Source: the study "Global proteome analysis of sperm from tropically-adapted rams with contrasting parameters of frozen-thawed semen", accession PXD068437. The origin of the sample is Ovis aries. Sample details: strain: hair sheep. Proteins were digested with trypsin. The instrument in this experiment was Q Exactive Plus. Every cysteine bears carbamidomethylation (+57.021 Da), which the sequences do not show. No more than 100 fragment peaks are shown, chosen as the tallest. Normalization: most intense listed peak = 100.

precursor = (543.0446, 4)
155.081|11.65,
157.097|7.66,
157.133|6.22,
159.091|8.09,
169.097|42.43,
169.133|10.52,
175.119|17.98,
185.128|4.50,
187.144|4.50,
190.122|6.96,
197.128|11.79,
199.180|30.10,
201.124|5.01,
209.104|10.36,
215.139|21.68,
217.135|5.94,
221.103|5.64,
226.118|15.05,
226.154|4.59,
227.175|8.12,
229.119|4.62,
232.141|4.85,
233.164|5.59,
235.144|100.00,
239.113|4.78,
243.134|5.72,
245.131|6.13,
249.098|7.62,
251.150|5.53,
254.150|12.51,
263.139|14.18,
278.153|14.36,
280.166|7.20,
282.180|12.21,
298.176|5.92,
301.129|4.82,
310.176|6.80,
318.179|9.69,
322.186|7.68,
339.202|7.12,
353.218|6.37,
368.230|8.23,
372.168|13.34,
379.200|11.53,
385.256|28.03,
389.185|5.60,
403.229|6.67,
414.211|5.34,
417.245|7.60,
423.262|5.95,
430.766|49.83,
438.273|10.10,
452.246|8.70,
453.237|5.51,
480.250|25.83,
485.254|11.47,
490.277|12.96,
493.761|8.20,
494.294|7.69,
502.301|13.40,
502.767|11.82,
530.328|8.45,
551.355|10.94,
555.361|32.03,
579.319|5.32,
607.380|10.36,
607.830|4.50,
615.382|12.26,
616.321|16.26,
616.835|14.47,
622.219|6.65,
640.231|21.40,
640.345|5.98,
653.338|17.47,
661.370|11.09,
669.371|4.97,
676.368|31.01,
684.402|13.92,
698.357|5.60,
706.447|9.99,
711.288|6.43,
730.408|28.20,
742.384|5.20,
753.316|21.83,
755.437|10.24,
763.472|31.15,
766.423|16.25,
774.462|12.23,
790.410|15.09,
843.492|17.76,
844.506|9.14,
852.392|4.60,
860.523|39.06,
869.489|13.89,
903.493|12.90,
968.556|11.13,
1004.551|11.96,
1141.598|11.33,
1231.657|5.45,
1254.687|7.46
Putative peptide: YVPAIAHYIHTLNPVTTMK [0.99]
Chemical formula: C101H157N25O26S; Monoisotopic mass: 2168.1452 Da; Cleavages seen: 12 of 18; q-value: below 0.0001
Ions assigned:
  278.153 y2 +MK
  379.200 y3 +T
  480.250 y4 +T
  579.319 y5 +V
  676.368 y6 +P
  790.410 y7 +N
  903.493 y8 +L
  452.246 y8(2+)
  1004.551 y9 +T
  502.767 y9(2+)
  1141.598 y10 +H
  1254.687 y11 +I
  669.371 y18(3+)
  263.139 b2 +YV
  493.761 y9-H2O(2+)
  245.131 b2-H2O
  235.144 a2
  280.166 int PVT-H2O
  282.180 int PAI
  298.176 int PVT
  322.186 int IAH
  353.218 int PAIA
  372.168 int AHY
  414.211 int HYI
  485.254 int IAHY
  490.277 int PAIAH
  653.338 int PAIAHY
Another precursor seems to contribute: LLPGVLALYK (2+), giving b2 227.175, y2 310.176, y3 423.262, y4 494.294, y5 607.380, y6 706.447, y7 763.472, y8 860.523